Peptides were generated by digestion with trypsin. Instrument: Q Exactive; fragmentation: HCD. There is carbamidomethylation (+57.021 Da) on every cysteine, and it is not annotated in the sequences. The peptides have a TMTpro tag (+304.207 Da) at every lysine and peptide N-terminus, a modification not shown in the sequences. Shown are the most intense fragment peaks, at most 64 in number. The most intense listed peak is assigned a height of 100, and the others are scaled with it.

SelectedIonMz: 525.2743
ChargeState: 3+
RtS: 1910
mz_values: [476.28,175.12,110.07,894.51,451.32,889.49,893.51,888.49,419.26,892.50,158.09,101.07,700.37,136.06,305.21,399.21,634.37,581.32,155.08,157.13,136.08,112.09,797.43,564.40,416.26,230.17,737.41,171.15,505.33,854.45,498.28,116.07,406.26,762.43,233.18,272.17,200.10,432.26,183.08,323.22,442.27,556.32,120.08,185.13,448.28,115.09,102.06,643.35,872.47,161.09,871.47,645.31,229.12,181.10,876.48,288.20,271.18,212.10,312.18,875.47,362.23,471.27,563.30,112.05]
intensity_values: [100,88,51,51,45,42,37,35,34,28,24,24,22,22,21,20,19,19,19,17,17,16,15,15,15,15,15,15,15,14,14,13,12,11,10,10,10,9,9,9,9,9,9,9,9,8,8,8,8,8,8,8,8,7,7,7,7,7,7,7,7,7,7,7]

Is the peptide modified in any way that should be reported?
The answer is yes: oxidation on M5.

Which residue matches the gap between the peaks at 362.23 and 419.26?
Peak-to-peak difference 57.03; matches glycine (G), residue mass 57.02.

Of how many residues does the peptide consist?
The peptide is 14 residues long.

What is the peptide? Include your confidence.
GGGPM[+15.9949]GPGSGPNLR
Assignment confidence: 99%

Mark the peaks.
112.09: imm R-NH3, 158.09: y1-NH3, 175.12: y1, 212.10: int(GGP), 271.18: y2-NH3, 288.20: y2, 305.21: cleaved tag, 362.23: b1, 419.26: b2, 448.28: a3, 476.28: b3, 556.32: y5, 643.35: y6, 700.37: y7, 797.43: y8, 854.45: y9

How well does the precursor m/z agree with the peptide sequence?
The mass error is +0.5 ppm, as the calculated m/z is 525.2740.

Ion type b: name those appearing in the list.
b1, b2 and b3.

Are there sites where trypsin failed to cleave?
Zero missed sites.

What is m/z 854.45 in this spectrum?
The signal at m/z 854.45 is annotated y9: the last 9 residues (GPGSGPNLR), charge 1+.